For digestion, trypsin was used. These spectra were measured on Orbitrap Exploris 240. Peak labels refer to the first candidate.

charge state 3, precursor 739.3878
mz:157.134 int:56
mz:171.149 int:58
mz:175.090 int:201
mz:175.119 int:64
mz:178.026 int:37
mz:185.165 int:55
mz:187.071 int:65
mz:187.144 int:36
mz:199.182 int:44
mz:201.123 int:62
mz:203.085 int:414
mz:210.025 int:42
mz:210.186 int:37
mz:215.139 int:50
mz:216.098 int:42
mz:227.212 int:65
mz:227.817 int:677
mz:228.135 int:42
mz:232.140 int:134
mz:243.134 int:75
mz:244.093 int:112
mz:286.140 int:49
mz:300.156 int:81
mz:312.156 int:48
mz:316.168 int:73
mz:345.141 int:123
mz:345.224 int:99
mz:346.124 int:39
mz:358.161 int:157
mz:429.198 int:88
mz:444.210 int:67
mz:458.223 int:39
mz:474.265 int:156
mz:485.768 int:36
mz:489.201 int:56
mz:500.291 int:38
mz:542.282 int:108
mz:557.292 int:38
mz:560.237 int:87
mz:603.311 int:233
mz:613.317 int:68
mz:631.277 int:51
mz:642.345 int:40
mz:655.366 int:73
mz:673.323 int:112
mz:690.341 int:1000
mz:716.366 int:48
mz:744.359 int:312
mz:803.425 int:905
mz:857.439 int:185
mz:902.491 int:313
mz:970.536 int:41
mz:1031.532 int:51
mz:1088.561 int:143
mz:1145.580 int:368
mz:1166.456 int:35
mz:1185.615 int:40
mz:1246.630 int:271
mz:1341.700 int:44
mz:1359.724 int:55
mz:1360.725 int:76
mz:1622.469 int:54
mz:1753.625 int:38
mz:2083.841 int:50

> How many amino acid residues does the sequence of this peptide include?
Peptide length = 21 residues.

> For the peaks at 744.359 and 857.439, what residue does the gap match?
Observed difference: 113.080. Matching residue: leucine or isoleucine (L/I). Residue mass: 113.084.

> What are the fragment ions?
y(1) (175.119); y(2) (232.140); y(3) (345.224); y(4) (474.265); y(5) (603.311); y(6) (690.341); y(7) (803.425); y(8) (902.491); y(9) (1031.532); y(10) (1088.561); y(11) (1145.580); y(12) (1246.630); y(13) (1359.724); b(2) (203.085); b(3) (316.168); b(5) (560.237); b(6) (673.323); b(7) (744.359); b(8) (857.439); b(9) (970.536); b(12) (1185.615); y(13)-H2O (1341.700); a(2) (175.090); a(7) (716.366); int GE (187.071); int LT-CO (187.144); int IS (201.123); int LT (215.139); int TGG (216.098); int LE (243.134); int GGE (244.093); int GEV (286.140); int DIA (300.156); int TGGE (345.141); int SEE (346.124); int LED (358.161); int EDIA (429.198); int MLED (489.201); y(13) M+1 (1360.725)

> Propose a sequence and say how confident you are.
AMLEDIAILTGGEVISEELGR
Certainty: very strong

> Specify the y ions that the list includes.
y1, y2, y3, y4, y5, y6, y7, y8, y9, y10, y11, y12 and y13.